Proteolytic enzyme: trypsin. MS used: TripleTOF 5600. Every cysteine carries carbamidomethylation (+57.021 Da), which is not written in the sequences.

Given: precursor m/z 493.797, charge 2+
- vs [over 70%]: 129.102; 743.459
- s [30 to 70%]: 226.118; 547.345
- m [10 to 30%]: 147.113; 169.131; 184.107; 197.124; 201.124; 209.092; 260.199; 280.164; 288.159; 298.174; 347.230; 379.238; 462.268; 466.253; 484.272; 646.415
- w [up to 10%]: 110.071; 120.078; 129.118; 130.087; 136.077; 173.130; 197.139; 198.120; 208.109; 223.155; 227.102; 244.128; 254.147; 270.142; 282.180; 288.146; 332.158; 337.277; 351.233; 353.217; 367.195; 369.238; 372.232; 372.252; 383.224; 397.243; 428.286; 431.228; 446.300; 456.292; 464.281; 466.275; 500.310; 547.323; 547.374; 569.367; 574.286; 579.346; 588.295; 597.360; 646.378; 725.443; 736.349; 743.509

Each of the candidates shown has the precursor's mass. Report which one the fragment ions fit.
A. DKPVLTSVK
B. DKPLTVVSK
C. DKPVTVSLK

The peptide is DKPVTVSLK (C).

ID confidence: very high, 99%
Matched peaks: 743.459 [y7], 129.102 [y1-H2O], 226.118 [b2-H2O], 547.345 [y5], 298.174 [int(PVT)], 280.164 [int(PVT-H2O)], 347.230 [y3], 147.113 [y1], 260.199 [y2], 646.415 [y6], 446.300 [y4], 397.243 [int(PVTV)], 372.232 [y7(2+)], 130.087 [y1-NH3], 428.286 [y4-H2O], 227.102 [b2-NH3], 597.360 [int(PVTVSL)], 244.128 [b2], 725.443 [y7-H2O]